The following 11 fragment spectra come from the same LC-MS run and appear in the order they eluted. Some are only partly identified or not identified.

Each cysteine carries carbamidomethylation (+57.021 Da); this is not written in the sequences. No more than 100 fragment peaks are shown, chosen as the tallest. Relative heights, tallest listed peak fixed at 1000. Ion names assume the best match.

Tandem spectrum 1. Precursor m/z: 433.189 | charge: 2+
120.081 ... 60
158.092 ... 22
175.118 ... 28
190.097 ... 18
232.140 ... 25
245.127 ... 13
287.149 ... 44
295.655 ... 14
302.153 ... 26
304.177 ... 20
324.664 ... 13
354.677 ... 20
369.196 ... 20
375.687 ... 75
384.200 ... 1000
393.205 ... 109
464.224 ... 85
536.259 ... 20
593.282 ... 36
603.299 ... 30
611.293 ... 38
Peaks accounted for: no assignments
Suggested sequence: none found

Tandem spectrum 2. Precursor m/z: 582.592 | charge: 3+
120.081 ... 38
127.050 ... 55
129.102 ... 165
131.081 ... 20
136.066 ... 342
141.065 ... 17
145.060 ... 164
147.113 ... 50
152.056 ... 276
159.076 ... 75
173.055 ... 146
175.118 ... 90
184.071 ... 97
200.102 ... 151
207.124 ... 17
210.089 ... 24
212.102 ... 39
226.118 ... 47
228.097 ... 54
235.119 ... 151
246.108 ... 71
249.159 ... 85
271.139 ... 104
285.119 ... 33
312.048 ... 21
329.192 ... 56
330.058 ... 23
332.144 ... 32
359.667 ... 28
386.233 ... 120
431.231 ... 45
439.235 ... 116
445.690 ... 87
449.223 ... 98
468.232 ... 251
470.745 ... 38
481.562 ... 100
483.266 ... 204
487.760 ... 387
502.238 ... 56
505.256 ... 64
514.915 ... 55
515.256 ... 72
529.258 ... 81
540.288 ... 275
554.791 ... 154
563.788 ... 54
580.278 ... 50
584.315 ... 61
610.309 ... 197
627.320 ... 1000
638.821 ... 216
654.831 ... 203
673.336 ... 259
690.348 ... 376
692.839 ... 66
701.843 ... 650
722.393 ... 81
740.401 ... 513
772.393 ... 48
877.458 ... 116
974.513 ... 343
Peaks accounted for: 175.118 -> y1 +R | 329.192 -> y3 +PG | 483.266 -> y5 +PG | 540.288 -> y6 +G | 627.320 -> y7 +S | 740.401 -> y8 +I | 877.458 -> y9 +H | 439.235 -> y9++ | 974.513 -> y10 +P | 487.760 -> y10++ | 610.309 -> y13++ +GST | 638.821 -> y14++ +G | 145.060 -> b2 +SG | 246.108 -> b3 +T | 722.393 -> y8-H2O | 673.336 -> y15-H3PO4++ | 701.843 -> y16-H3PO4++ | 127.050 -> b2-H2O | 228.097 -> b3-H2O | 285.119 -> b4-H2O | 131.081 -> internal GT-CO | 141.065 -> internal GT-H2O | 159.076 -> internal GT | 207.124 -> internal PH-CO | 212.102 -> internal GPG | 235.119 -> internal PH
Suggested sequence: SGTGS[Phospho]GGSTPHISGPGPGR
Chance of being right: 98%
Cleavages seen: 12 of 18

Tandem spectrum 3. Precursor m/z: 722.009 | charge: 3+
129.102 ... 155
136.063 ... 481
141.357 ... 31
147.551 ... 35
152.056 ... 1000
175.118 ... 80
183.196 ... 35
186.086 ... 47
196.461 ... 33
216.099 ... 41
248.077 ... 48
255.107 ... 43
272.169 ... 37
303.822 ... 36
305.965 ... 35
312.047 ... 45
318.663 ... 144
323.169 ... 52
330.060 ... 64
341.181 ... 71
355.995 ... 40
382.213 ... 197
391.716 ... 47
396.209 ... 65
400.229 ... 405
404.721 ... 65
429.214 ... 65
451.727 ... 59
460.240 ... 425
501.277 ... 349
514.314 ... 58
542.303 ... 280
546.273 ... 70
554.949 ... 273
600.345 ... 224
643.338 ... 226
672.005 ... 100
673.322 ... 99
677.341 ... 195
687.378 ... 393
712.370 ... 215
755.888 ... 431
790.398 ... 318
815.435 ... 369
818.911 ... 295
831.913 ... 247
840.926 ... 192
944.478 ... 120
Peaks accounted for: 175.118 -> y1 +R | 400.229 -> y3 +PQ | 501.277 -> y4 +T | 600.345 -> y5 +V | 687.378 -> y6 +S | 815.435 -> y7 +Q | 944.478 -> y8 +E | 542.303 -> b5 | 712.370 -> b7-H3PO4
Suggested sequence: RQGSITS[Phospho]PQANEQSVTPQR
Chance of being right: 75%
Other candidates: RQGSIT[Phospho]SPQANEQSVTPQR, probability 20%

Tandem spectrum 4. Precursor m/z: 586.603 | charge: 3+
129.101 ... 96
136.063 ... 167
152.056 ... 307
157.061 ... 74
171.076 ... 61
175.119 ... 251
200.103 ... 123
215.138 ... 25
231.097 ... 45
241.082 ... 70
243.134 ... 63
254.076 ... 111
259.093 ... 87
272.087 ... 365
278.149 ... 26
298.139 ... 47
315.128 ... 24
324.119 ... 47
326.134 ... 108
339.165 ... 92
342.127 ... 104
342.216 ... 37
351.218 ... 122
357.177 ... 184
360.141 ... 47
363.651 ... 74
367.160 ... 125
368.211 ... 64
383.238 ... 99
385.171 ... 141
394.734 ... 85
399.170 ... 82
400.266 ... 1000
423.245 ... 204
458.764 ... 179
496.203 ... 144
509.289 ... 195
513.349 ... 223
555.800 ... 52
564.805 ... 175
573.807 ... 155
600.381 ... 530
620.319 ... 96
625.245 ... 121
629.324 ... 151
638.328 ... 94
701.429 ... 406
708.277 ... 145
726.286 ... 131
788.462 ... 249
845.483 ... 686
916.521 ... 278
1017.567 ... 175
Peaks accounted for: 175.119 -> y1 +R | 400.266 -> y3 +PK | 513.349 -> y4 +I | 600.381 -> y5 +S | 701.429 -> y6 +T | 351.218 -> y6++ | 788.462 -> y7 +S | 394.734 -> y7++ | 845.483 -> y8 +G | 423.245 -> y8++ | 916.521 -> y9 +A | 458.764 -> y9++ | 1017.567 -> y10 +T | 509.289 -> y10++ | 573.807 -> y11++ +E | 638.328 -> y12++ +E | 383.238 -> y3-NH3 | 342.216 -> y6-H2O++ | 564.805 -> y11-H2O++ | 629.324 -> y12-H2O++ | 157.061 -> b2-H3PO4 | 272.087 -> b3-H3PO4 | 385.171 -> b4-H3PO4 | 215.138 -> internal LE-CO | 231.097 -> internal ET | 241.082 -> internal EE-H2O | 243.134 -> internal LE | 259.093 -> internal EE | 342.127 -> internal EET-H2O | 360.141 -> internal EET
Suggested sequence: SS[Phospho]DLEETAGSTSIPKR
Chance of being right: 65%
Other candidates: S[Phospho]SDLEETAGSTSIPKR, probability 30%

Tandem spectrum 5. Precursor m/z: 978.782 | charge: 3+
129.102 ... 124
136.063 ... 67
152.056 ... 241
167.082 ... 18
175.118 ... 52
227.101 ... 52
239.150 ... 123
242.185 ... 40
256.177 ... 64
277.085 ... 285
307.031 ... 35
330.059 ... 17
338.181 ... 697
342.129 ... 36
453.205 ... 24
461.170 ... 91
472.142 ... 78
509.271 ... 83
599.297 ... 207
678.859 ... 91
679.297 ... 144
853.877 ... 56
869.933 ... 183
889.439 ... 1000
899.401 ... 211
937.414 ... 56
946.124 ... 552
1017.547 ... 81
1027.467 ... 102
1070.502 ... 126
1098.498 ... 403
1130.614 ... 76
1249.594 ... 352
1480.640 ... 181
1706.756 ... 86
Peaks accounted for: 175.118 -> y1 +R | 338.181 -> y2 +Y | 453.205 -> y3 +D | 679.297 -> y5 +PE | 889.439 -> y7 +PL | 1017.547 -> y8 +K | 509.271 -> y8++ | 1130.614 -> y9 +L | 678.859 -> y11++ +PE | 256.177 -> b2 +VR | 599.297 -> b5 +PMD | 899.401 -> b8 +GQD | 1027.467 -> b9 +Q | 1098.498 -> b10 +A | 869.933 -> y15-H3PO4++ | 239.150 -> b2-NH3 | 1480.640 -> b14-H3PO4 | 1706.756 -> b16-H3PO4 | 853.877 -> b16-H3PO4++ | 1070.502 -> a10 | 946.124 -> parent-H3PO4+++ | 227.101 -> internal PE | 242.185 -> internal LK | 342.129 -> internal PED
Suggested sequence: VRPMDGQDQAPSES[Phospho]PELKPLPEDYR
Chance of being right: 70%
Other candidates: VRPMDGQDQAPS[Phospho]ESPELKPLPEDYR, probability 30%

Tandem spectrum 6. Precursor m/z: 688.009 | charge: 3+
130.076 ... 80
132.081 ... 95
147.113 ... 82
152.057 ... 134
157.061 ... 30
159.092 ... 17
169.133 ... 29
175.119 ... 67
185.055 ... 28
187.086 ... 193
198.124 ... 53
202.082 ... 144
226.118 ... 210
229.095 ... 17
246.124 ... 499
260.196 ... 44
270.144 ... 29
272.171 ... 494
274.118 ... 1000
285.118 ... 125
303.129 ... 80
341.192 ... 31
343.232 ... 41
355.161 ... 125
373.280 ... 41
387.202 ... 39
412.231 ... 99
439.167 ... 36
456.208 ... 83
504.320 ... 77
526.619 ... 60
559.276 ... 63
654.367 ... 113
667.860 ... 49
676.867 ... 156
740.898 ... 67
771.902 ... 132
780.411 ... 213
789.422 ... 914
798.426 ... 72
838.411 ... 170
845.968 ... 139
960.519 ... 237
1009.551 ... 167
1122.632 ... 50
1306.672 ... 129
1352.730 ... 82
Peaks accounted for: 175.119 -> y1 +R | 272.171 -> y2 +P | 439.167 -> y3 +S[Phospho] | 838.411 -> y14++ | 559.276 -> y14+++ | 274.118 -> b2 +SW | 387.202 -> b3 +I | 341.192 -> y3-H3PO4 | 412.231 -> y4-H3PO4 | 654.367 -> y6-H3PO4 | 1009.551 -> y9-H3PO4 | 1122.632 -> y10-H3PO4 | 1352.730 -> y12-H3PO4 | 676.867 -> y12-H3PO4++ | 740.898 -> y13-H3PO4++ | 789.422 -> y14-H3PO4++ | 845.968 -> y15-H3PO4++ | 246.124 -> a2 | 198.124 -> internal PQ-CO | 226.118 -> internal PQ | 355.161 -> internal PQE | 456.208 -> internal PQET | 159.092 -> immonium W
Suggested sequence: SWIPQETLNQINKAS[Phospho]PR
Chance of being right: 99%
Cleavages seen: 5 of 16

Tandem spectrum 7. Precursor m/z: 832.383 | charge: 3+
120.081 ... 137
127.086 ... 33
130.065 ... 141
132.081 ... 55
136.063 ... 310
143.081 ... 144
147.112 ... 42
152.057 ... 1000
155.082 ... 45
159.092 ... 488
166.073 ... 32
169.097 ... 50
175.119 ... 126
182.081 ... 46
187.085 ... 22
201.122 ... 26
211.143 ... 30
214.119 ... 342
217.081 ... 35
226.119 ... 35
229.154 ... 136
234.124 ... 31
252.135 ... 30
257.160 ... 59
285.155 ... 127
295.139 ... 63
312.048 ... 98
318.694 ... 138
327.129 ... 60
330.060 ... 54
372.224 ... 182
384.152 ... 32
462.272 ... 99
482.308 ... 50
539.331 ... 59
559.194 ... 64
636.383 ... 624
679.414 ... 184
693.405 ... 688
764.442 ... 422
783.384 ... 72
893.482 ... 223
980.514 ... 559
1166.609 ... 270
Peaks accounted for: 229.154 -> y2 +PL | 482.308 -> y4 +PR | 539.331 -> y5 +G | 636.383 -> y6 +P | 318.694 -> y6++ | 693.405 -> y7 +G | 764.442 -> y8 +A | 893.482 -> y9 +E | 980.514 -> y10 +S | 143.081 -> b2 +AA | 214.119 -> b3 +A | 285.155 -> b4 +A | 211.143 -> y2-H2O | 257.160 -> a4 | 127.086 -> internal PG-CO | 155.082 -> internal PG | 169.097 -> internal AP | 217.081 -> internal SE | 226.119 -> internal APG | 252.135 -> internal PGP | 327.129 -> internal PGGD | 159.092 -> immonium W
Suggested sequence: AAAAPGAS[Phospho]PSPGGDAAWSEAGPGPRPL
Chance of being right: 55%
Other candidates: AAAAPGASPS[Phospho]PGGDAAWSEAGPGPRPL, probability 35%

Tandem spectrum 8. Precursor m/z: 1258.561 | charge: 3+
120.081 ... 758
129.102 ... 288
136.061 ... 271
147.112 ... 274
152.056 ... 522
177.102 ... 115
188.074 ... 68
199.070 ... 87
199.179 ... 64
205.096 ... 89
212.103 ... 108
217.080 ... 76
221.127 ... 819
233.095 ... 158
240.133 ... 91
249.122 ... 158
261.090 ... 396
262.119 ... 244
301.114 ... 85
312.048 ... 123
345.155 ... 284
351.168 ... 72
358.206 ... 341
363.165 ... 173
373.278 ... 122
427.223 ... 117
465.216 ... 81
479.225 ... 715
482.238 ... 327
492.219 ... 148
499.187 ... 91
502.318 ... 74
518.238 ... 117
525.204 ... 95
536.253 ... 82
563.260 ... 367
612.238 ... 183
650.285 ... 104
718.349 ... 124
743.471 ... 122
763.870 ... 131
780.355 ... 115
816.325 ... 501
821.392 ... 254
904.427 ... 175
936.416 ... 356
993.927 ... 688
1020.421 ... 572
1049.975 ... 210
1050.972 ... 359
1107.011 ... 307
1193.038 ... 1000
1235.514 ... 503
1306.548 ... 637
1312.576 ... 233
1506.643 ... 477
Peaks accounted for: 147.112 -> y1 +K | 358.206 -> y3 +PN | 525.204 -> y4 +S[Phospho] | 612.238 -> y5 +S | 816.325 -> y7 +GF | 1020.421 -> y9 +GF | 1235.514 -> y11 +SQ | 1306.548 -> y12 +A | 249.122 -> b2 +TF | 363.165 -> b4 +GG | 1312.576 -> b28++ | 129.102 -> y1-H2O | 427.223 -> y4-H3PO4 | 718.349 -> y7-H3PO4 | 345.155 -> b4-H2O | 492.219 -> b5-H2O | 563.260 -> b6-H2O | 650.285 -> b7-H2O | 221.127 -> a2 | 177.102 -> internal FG-CO | 205.096 -> internal FG | 212.103 -> internal PN | 262.119 -> internal FGG | 120.081 -> immonium F
Suggested sequence: TFGGFASSSFGEQKPTGTFSSGGGSVASQGFGFSS[Phospho]PNK at M+2
Chance of being right: 85%
Cleavages seen: 11 of 37

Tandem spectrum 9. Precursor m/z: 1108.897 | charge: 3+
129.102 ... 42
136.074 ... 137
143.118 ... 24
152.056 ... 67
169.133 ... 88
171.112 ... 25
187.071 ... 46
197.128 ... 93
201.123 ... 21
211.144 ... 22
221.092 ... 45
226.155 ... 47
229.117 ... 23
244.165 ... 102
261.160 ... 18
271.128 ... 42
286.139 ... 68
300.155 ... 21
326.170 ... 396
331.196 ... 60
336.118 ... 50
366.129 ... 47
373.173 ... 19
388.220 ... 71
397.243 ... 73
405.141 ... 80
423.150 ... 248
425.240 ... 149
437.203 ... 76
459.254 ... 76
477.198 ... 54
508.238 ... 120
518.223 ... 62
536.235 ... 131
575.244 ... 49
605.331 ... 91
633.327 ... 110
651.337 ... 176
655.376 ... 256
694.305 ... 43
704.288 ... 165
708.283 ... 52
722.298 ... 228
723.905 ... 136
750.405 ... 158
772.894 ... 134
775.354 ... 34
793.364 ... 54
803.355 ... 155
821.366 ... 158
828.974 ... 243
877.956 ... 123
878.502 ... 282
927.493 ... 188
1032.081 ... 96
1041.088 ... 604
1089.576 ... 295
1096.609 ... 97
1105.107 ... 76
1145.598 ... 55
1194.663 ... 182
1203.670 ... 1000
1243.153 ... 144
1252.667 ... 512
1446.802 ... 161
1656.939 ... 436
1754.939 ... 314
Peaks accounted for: 244.165 -> y2 +PK | 331.196 -> y3 +S | 388.220 -> y4 +G | 459.254 -> y5 +A | 655.376 -> y7 +PV | 772.894 -> y15++ | 877.956 -> y17++ +PL | 927.493 -> y18++ +V | 1252.667 -> y24++ | 366.129 -> b3 +SDY | 423.150 -> b4 +G | 536.235 -> b5 +I | 722.298 -> b7 +GE | 821.366 -> b8 +V | 129.102 -> y1-H2O | 226.155 -> y2-H2O | 1446.802 -> y15-H3PO4 | 723.905 -> y15-H3PO4++ | 1656.939 -> y17-H3PO4 | 828.974 -> y17-H3PO4++ | 878.502 -> y18-H3PO4++ | 1041.088 -> y21-H3PO4++ | 1145.598 -> y22-H2O++ | 1203.670 -> y24-H3PO4++ | 405.141 -> b4-H2O | 518.223 -> b5-H2O | 575.244 -> b6-H2O | 704.288 -> b7-H2O | 803.355 -> b8-H2O | 1243.153 -> b24-H2O++ | 508.238 -> a5 | 694.305 -> a7 | 143.118 -> internal GI-CO | 169.133 -> internal VP-CO | 171.112 -> internal GI | 187.071 -> internal GE | 197.128 -> internal VP | 201.123 -> internal EV-CO | 211.144 -> internal PL | 221.092 -> internal YG | 229.117 -> internal EV | 286.139 -> internal GEV | 300.155 -> internal IGE | 326.170 -> internal EVP | 336.118 -> internal DYG | 425.240 -> internal EVPV | 651.337 -> internal PVEPLD | 136.074 -> immonium Y
Suggested sequence: SDYGIGEVPVEPLDVPLPSTIRPAS[Phospho]PVAGSPK
Chance of being right: 80%
Other candidates: SDYGIGEVPVEPLDVPLPS[Phospho]TIRPASPVAGSPK, probability 5%

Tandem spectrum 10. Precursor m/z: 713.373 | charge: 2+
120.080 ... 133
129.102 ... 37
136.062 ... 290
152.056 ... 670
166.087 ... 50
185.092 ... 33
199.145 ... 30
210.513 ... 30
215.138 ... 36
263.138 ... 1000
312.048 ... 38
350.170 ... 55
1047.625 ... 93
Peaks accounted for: 166.087 -> y1 +F | 263.138 -> y2 +P | 350.170 -> y3 +S | 185.092 -> internal PS | 120.080 -> immonium F
Suggested sequence: KLLLGS[Phospho]PSSLSPF
Chance of being right: 50%
Other candidates: KLLLGSPSS[Phospho]LSPF, probability 10%; KLLLGSPS[Phospho]SLSPF, probability 10%

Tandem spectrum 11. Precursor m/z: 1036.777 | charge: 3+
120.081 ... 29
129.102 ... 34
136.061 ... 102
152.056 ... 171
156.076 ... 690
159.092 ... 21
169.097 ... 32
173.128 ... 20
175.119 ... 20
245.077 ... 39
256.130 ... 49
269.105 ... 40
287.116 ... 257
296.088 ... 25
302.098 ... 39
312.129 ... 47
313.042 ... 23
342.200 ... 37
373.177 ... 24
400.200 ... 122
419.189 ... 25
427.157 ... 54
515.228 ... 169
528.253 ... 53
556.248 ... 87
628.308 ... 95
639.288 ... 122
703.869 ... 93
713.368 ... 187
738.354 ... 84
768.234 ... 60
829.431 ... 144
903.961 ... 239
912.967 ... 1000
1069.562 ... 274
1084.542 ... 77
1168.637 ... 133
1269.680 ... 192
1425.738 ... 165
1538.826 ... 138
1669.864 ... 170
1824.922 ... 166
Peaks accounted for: 156.076 -> y1 +H | 287.116 -> y2 +M | 400.200 -> y3 +L | 515.228 -> y4 +D | 628.308 -> y5 +L | 1069.562 -> y9 | 1168.637 -> y10 +V | 1269.680 -> y11 +T | 703.869 -> y12++ +H | 1824.922 -> y16 | 912.967 -> y16++ | 269.105 -> y2-H2O | 903.961 -> y16-H2O++ | 312.129 -> b4-H3PO4 | 427.157 -> b5-H3PO4 | 169.097 -> internal PA | 245.077 -> internal DE | 256.130 -> internal PAS | 302.098 -> internal DEG | 342.200 -> internal LLD | 419.189 -> internal PASY | 556.248 -> internal PASYH
Suggested sequence: GGQS[Phospho]DDDEDEGVPASYHTVSLQLLDLMH
Chance of being right: 90%
Cleavages seen: 10 of 27

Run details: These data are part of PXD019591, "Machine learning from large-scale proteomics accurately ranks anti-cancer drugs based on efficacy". Sampled organism(s): Homo sapiens. Recorded for this sample: material: cancer cell line. The enzyme used for digestion was trypsin. The spectra were recorded on Q Exactive Plus.